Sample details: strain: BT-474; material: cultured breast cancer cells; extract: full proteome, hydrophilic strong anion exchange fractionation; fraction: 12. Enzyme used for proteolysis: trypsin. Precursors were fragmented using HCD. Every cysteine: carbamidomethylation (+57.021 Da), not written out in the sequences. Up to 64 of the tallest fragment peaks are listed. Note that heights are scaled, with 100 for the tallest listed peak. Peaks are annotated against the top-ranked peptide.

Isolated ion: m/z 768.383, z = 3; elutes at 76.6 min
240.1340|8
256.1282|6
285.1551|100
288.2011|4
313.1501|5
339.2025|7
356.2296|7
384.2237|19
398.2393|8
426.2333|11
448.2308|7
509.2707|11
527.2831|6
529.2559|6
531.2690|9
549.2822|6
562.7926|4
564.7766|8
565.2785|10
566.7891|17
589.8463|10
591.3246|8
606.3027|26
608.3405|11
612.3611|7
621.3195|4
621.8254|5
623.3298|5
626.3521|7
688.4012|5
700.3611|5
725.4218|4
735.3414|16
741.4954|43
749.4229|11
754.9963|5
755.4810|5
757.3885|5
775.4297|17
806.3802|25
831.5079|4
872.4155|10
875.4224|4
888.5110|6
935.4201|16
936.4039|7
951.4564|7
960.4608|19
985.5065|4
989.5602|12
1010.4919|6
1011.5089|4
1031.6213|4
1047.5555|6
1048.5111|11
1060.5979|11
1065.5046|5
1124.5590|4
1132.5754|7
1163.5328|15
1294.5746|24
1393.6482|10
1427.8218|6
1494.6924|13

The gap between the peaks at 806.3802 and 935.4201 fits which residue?
Spacing 129.0399 -> glutamate (E), residue mass 129.0426.

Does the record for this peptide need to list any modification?
Yes, modified as follows: carbamylation on the N-terminus.

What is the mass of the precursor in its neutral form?
Mass (neutral) 2302.127 Da, computed as (m/z − 1.00728) × 3.

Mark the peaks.
ion	m/z
y2 +LR	288.2011
y3 +C	448.2308
y4 +T	549.2822
y5 +G	606.3027
y6 +E	735.3414
y7 +A	806.3802
y8 +E	935.4201
y9 +L	1048.5111
y10 +D	1163.5328
y11 +M	1294.5746
y12 +V	1393.6482
y13 +T	1494.6924
y18²⁺	960.4608
b2 +[Carbamyl]-QL	285.1551
b3 +V	384.2237
y4-H2O	531.2690
y18-H2O²⁺	951.4564
a3	356.2296
PAS internal	256.1282
PASG internal	313.1501
PASGL internal	426.2333
PASGLT internal	527.2831

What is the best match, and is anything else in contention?
[Carbamyl]-QLVPASGLTVMDLEAEGTCLR - 0.99

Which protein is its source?
Pyridoxal-dependent decarboxylase domain-containing protein 1 (PDXDC1, Q6P996), residues 438 to 458; number of other genes with the same peptide: 1.

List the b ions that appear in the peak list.
b2 and b3.

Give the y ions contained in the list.
y2, y3, y4, y5, y6, y7, y8, y9, y10, y11, y12, y13 and y18.